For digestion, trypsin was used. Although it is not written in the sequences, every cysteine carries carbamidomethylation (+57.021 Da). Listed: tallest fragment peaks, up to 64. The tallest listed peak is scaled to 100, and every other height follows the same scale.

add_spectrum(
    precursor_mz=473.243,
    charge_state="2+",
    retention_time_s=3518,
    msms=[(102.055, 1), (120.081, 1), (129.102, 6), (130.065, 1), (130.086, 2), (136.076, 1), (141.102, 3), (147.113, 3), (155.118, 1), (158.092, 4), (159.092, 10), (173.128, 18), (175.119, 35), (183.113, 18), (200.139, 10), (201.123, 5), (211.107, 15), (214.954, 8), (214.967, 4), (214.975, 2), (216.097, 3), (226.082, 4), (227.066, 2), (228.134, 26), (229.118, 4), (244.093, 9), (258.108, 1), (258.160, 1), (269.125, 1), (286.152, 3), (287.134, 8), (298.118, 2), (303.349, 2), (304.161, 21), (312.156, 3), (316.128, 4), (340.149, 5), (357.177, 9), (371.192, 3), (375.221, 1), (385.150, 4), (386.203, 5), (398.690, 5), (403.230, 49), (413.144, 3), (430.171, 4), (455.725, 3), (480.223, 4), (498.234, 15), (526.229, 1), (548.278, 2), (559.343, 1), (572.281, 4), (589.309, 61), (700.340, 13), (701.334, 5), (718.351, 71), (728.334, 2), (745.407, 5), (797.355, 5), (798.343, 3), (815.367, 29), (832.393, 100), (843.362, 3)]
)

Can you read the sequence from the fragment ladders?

From precursor m/z 473.243 and charge 2+, the neutral mass comes to 944.471 Da.

y ions: C-terminus first, starting mass water plus a proton (19.018):
y1 175.119: +156.101 = R
y2 304.161: +129.042 = E
y3 403.230: +99.069 = V
y4 589.309: +186.079 = W
y5 718.351: +129.042 = E
y6 832.393: +114.042 = N
Last y ion to MH+: 113.09 = L/I

b series read N-terminus first; origin at a proton (1.007):
b2 228.134: +227.127 = a mass that would fit A + R, or L/I + N, or Q + V
b3 357.177: +129.043 = E

Result: INEWVER, 944.472 Da (calculated). These steps cannot tell L from I.

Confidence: 0.99
Peak assignments: 832.393: y6, 718.351: y5, 589.309: y4, 403.230: y3, 175.119: y1, 815.367: y6-NH3, 228.134: b2, 304.161: y2, 211.107: b2-NH3, 700.340: y5-H2O, 159.092: Imm-W, 200.139: a2, 244.093: internal NE, 357.177: b3, 287.134: y2-NH3, 201.123: internal VE-CO, 340.149: b3-NH3, 386.203: y3-NH3, 572.281: y4-NH3, 229.118: internal VE, 226.082: internal NE-H2O, 316.128: internal EW, 430.171: internal NEW, 158.092: y1-NH3, 216.097: internal NE-CO, 286.152: y2-H2O, 298.118: internal EW-H2O, 526.229: b4-NH3, 102.055: Imm-E